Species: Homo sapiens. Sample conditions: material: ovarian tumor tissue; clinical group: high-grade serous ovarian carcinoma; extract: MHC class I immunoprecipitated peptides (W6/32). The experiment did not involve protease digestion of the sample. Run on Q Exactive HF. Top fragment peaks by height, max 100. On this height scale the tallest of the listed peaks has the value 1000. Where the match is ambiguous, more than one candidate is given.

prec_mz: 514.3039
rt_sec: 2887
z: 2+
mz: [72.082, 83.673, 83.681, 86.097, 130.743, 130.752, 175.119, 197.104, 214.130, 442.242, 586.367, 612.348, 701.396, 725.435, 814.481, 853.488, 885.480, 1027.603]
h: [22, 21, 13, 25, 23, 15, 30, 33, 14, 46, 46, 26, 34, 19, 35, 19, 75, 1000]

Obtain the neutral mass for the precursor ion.
1026.593 Da [(m/z − 1.00728) × 2].

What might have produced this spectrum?
GRLDAVLQR [99%]

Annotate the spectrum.
1027.603  prec
586.367  y5
442.242  b4
814.481  y7
701.396  y6
197.104  b2-NH3
175.119  y1
612.348  b6
86.097  L/I immonium
72.082  V immonium
853.488  b8
725.435  b7
214.130  b2

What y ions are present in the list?
y1, y5, y6 and y7.